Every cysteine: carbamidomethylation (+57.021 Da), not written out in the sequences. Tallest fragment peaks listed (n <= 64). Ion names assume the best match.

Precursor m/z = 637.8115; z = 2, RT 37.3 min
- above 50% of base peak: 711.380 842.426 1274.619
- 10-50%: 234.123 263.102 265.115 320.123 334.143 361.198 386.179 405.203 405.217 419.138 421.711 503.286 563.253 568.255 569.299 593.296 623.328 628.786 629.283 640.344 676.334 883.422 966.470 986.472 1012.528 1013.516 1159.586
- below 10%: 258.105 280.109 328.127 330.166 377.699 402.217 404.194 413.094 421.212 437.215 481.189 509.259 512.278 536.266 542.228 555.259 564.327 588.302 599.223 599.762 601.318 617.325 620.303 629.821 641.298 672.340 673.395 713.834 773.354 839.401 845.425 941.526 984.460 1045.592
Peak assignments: 503.286 is y5 | 640.344 is y6 +H | 711.380 is y7 +A | 842.426 is y8 +M | 421.711 is y8^2 | 1012.528 is y10 +GI | 1159.586 is y11 +F | 263.102 is b2 +N(+0.98)F | 320.123 is b3 +G | 1274.619 is precursor | 437.215 is internal AHID
Top candidate: N(+0.98)FGIMAHIDAGK (prob. 98%)
Molecular formula: C56H87N15O17S
Calculated mass: 1273.6125 Da
Precursor error: -3.2 ppm
From protein: Elongation factor G (fusA, B8H414)
Location: 12-23
Species: Caulobacter vibrioides

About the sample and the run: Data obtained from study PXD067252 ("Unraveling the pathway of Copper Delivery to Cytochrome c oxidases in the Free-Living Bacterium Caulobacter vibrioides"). Species sampled: Caulobacter vibrioides NA1000. Sample details: strain: NA1000; material: whole cells. Proteolysis: trypsin. Instrument | timsTOF Pro.